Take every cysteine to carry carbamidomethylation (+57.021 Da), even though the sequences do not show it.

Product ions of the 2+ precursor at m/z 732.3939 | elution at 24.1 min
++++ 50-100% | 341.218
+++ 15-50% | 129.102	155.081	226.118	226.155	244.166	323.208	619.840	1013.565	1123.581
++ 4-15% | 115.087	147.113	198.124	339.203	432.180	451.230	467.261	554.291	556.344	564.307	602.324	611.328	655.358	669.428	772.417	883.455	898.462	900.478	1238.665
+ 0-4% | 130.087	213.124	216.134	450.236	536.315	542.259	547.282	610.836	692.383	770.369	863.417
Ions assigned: y1 +K 147.113, y2 +P 244.166, y3 +P 341.218, y5 +SK 556.344, y7 +SE 772.417, y8 +Q 900.478, y9 +L 1013.565, y11 +PQ 1238.665, y11++ 619.840, y12++ +A 655.358, b2 +PG 155.081, b3 +A 226.118, b5 +PQ 451.230, b11 1123.581, y1-H2O 129.102, y1-NH3 130.087, y2-H2O 226.155, y3-H2O 323.208, y8-NH3 883.455, y11-H2O++ 610.836, y11-NH3++ 611.328, b6-NH3 547.282, a3 198.124, internal SK 216.134, internal PQL 339.203, internal PQLQ 467.261, internal PQLQS 554.291
Interpretation: PGAPQLQSESKPPK
Assignment confidence: secure
Other candidates: -
Modified residues: none
Formula: C64H106N18O21
Calculated mass: 1462.7780 Da
Protein: G patch domain-containing protein 4 (GPATCH4, Q5T3I0)
Organism: Homo sapiens

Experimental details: The sample originates from Homo sapiens. Fragmentation: HCD.